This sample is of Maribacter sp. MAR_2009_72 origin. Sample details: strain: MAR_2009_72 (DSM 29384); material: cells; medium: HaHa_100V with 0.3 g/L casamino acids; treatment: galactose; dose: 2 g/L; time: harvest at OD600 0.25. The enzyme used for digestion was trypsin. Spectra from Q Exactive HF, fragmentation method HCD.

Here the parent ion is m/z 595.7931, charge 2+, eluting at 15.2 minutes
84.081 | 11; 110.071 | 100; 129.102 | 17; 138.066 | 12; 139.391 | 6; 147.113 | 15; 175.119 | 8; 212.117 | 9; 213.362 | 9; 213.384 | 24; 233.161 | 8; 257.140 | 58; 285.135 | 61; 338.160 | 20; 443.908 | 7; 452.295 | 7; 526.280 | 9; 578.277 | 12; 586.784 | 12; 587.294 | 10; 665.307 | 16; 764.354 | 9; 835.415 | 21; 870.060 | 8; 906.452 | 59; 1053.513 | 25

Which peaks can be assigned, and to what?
[(147.113, "y1 +K"), (578.277, "y5"), (665.307, "y6 +S"), (835.415, "y8 +AV"), (906.452, "y9 +A"), (1053.513, "y10 +F"), (285.135, "b2 +HF"), (526.280, "b5 +AAV"), (129.102, "y1-18"), (338.160, "b3-18"), (257.140, "a2"), (586.784, "p-18^2"), (84.081, "imm K-17"), (110.071, "imm H")]

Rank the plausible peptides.
HFAAVSTNSEK, 0.99

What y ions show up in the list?
y1, y5, y6, y8, y9 and y10.

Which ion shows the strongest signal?
m/z 110.071 is identified as imm H, representing the immonium ion of histidine.

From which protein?
Glucose-6-phosphate isomerase (pgi, A0A1H4KFU8, Maribacter dokdonensis), residues 239 to 249.